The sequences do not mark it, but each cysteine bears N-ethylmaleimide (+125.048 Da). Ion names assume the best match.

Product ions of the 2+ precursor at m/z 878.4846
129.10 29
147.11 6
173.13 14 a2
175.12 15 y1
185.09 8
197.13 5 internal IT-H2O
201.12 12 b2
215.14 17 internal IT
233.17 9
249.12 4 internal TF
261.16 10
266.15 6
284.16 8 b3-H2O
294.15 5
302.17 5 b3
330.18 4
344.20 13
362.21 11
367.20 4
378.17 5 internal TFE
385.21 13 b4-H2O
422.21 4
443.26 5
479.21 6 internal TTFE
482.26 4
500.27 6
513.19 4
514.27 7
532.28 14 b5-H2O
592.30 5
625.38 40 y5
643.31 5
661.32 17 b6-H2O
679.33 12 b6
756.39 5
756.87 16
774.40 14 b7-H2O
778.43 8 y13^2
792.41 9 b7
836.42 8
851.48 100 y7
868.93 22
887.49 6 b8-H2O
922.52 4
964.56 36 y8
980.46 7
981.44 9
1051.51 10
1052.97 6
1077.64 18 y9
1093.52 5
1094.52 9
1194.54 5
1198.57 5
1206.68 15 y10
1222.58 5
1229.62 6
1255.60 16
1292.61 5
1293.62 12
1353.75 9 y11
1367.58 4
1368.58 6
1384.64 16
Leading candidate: SITTFEILPEPPQKR
Chance of being right: 99%
Competing matches: -
Formula: C80H130N20O24
Calculated mass: 1754.9567 Da
Mass error: -1.2 ppm
Matched intensity: 55%
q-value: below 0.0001
Measured neutral mass: 1754.955 Da
Probable second peptide in the scan: ELKEGFAEYAEDVVR, 2+, precursor 877.93. Ions: 500.27 [b4]; 980.46 [y8]; 1051.51 [y9]; 1198.57 [y10]; 1255.60 [y11]; 1384.64 [y12]

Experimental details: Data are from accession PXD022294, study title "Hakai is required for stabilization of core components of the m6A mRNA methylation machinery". The sample material stems from Drosophila melanogaster. Sample details: strain: S2R+; material: cells; genotype: control knockdown (lacZ dsRNA). Protease: trypsin. Acquired on Q Exactive Plus with HCD.